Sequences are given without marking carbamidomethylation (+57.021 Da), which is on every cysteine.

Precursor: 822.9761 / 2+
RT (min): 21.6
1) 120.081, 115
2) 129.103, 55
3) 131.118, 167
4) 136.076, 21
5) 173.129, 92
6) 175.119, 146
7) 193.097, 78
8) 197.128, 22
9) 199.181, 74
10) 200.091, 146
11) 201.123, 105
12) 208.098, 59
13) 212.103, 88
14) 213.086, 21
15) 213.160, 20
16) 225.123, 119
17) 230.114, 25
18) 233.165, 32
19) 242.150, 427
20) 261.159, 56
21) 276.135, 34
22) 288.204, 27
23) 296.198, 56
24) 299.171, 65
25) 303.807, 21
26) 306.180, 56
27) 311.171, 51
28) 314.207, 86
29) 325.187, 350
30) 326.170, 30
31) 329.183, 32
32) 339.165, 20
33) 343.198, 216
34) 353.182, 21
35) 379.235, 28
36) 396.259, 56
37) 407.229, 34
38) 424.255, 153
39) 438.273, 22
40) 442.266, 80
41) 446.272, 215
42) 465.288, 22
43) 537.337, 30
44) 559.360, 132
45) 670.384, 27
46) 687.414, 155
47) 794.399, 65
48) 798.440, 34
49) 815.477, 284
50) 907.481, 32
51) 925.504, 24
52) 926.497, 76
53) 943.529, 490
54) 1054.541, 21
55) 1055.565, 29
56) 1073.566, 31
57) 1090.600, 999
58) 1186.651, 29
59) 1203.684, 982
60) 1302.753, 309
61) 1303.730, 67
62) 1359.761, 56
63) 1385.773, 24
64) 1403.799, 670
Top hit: LQTVLFQQQLGTLR (almost certain, 99%)
Modified residues: none
Error: +1.1 ppm
Cleavages seen: 11 of 13
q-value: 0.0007
Source protein: Glycine--tRNA ligase beta subunit (glyS, P67031)
Location: 349-362
Species: Escherichia coli
Order not shown by the fragments: L1-Q2, G11-T12
Assigned peaks: 120.081 is imm(F), 173.129 is TV-CO internal, 175.119 is y1, 201.123 is TV internal, 212.103 is QT-H2O internal, 213.160 is VL internal, 225.123 is b2-NH3, 230.114 is QT internal, 233.165 is LF-CO internal, 242.150 is b2, 261.159 is LF internal, 276.135 is FQ internal, 288.204 is y2, 296.198 is TVL-H2O internal, 299.171 is QLG internal, 311.171 is QTV-H2O internal, 314.207 is TVL internal, 325.187 is b3-H2O, 326.170 is b3-NH3, 329.183 is QTV internal, 343.198 is b3, 424.255 is b4-H2O, 442.266 is b4, 446.272 is y4, 537.337 is b5-H2O, 559.360 is y5, 670.384 is y6-NH3, 687.414 is y6, 798.440 is y7-NH3, 815.477 is y7, 926.497 is y8-NH3, 943.529 is y8, 1073.566 is y9-NH3, 1090.600 is y9, 1186.651 is y10-NH3, 1203.684 is y10, 1302.753 is y11, 1403.799 is y12

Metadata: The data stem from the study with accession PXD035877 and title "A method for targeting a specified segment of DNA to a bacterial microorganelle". Species sampled: Escherichia coli. Protein digestion was performed with trypsin. Fragmentation used: HCD.